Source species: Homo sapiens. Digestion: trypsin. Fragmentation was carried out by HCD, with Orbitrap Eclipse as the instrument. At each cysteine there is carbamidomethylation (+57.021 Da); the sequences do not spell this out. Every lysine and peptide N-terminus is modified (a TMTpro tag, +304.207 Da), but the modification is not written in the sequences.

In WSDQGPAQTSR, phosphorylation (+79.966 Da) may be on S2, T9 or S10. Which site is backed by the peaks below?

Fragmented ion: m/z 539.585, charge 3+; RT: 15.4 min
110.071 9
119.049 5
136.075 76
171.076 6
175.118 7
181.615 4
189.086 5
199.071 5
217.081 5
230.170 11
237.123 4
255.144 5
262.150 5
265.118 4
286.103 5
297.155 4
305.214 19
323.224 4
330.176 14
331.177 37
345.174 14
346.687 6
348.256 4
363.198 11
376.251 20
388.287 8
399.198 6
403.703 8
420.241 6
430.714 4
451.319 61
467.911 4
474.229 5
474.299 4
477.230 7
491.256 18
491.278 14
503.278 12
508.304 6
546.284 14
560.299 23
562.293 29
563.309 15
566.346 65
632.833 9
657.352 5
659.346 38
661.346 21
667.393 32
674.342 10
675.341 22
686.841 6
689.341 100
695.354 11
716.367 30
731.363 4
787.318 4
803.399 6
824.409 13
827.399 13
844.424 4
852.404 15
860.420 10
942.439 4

With the modification at S2, the peptide reads WS(ph)DQGPAQTSR. The ion evidence from y_5 at 562.293, y_6 at 659.346 and y_7 at 716.367 matches a modified S2 and not a modification on T9. Looking at y_5 at 562.293, y_6 at 659.346 and y_7 at 716.367, the match is with S2, not with S10.

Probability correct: 0.99
Fragment assignments:
659.346,y_6
716.367,y_7
562.293,y_5
675.341,b_3-98
305.214,cleaved tag
491.256,y_4
330.176,y_6(2+)
827.399,y_8-17
363.198,y_3
860.420,b_5-98
175.118,y_1
803.399,b_4-98
262.150,y_2
474.229,y_4-17
297.155,int PAQ
844.424,y_8
237.123,y_4-18(2+)